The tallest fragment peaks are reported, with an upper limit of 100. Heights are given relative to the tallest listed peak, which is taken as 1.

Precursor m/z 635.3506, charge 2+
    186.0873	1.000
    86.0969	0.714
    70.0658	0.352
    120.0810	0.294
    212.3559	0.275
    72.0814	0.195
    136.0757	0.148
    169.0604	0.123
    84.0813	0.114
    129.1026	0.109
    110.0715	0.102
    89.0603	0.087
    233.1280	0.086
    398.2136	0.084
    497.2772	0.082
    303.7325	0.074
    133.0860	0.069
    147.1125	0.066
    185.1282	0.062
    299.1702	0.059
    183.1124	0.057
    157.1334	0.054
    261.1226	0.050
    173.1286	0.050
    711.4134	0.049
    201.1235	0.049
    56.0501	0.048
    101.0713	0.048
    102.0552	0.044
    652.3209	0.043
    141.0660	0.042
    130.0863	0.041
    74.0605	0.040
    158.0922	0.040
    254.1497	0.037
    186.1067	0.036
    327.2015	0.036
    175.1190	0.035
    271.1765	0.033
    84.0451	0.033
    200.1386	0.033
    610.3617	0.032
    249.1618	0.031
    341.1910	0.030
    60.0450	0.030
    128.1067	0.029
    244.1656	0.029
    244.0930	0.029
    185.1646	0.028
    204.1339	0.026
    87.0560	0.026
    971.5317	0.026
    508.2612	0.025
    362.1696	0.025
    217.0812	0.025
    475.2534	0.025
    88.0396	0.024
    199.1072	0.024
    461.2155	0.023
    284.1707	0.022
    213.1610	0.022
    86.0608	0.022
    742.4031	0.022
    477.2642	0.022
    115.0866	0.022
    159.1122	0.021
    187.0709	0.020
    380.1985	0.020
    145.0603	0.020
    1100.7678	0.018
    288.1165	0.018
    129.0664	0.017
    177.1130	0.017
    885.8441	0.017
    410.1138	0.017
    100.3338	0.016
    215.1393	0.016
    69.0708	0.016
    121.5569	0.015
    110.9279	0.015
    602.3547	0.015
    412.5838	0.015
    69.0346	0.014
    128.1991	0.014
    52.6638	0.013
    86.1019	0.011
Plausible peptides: {"ANIPYTIVGGHK": "very high, 99%"}
Chemical formula: C58H92N16O16
Theoretical neutral mass: 1268.6877 Da
Mass error: -0.8 ppm
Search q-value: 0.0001
Precursor neutral mass: 1268.687 Da
Annotation: y1 = 147.1125; y2 = 284.1707; y3 = 341.1910; y4 = 398.2136; y5 = 497.2772; y6 = 610.3617; y7 = 711.4134; y9 = 971.5317; b2 = 186.0873; b3 = 299.1702; y1-H2O = 129.1026; y1-NH3 = 130.0863; y9-H2O++ = 477.2642; b2-NH3 = 169.0604; a2 = 158.0922; a3 = 271.1765; int IV-CO = 185.1646; int IV = 213.1610; int TI = 215.1393; int PY-CO = 233.1280; int PY = 261.1226; int IVGG = 327.2015; int PYT = 362.1696; int IPYT = 475.2534; immonium P = 70.0658; immonium V = 72.0814; immonium T = 74.0605; immonium K-NH3 = 84.0813; immonium L/I = 86.0969; immonium N = 87.0560; immonium H = 110.0715; immonium Y = 136.0757

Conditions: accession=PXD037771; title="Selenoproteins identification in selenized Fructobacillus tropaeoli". Species sampled: Fructobacillus tropaeoli. Experimental condition: strain: CRL 2034; material: cell-free extract; medium: MRSf; time: 24 h growth; extract: size-exclusion chromatography selenium peak fraction, trypsin digest. The proteins had been digested by trypsin. The peptide ions were fragmented by HCD; the mass spectrometer was Q Exactive HF.